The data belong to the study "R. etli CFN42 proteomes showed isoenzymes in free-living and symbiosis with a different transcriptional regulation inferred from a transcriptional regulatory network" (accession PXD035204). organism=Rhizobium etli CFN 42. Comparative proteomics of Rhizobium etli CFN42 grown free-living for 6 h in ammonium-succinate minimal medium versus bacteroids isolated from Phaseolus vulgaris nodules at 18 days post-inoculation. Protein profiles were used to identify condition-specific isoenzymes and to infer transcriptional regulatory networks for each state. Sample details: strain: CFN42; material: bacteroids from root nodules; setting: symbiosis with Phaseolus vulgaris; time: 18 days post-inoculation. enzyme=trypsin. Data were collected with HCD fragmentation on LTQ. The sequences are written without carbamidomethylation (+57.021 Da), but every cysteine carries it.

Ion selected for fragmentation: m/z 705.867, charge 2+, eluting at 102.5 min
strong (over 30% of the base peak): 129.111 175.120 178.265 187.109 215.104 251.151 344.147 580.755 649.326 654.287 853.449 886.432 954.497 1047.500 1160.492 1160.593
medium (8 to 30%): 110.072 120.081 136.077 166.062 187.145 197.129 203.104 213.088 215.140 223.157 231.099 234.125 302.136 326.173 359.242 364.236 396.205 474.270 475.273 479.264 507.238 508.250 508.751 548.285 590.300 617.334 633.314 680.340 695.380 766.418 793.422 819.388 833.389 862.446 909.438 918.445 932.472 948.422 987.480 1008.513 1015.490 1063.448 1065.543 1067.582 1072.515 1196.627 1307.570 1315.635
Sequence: LHLDISDEELAR
Match confidence: 99%
Modifications: none; Formula: C60H99N17O22; Protein: Dihydroxy-acid dehydratase protein (ilvDch2, Q2K5G0); Protein's organism: Rhizobium etli
Explained peaks: {"imm(H)": 110.072, "y1": 175.120, "a2": 223.157, "b2": 251.151, "y3": 359.242, "b3": 364.236, "b4": 479.264, "y5": 617.334, "y11++": 649.326, "y7": 819.388, "y8": 932.472, "y9": 1047.500, "y10": 1160.593}
Probable co-eluting peptide: HGGEVTVLTM[Oxidation]GPPM[Oxidation]AEDALR, charge 3, m/z 705.01; its peaks: y4 474.270, b7 680.340, b8 793.422, y8 918.445, y9 1015.490, y10 1072.515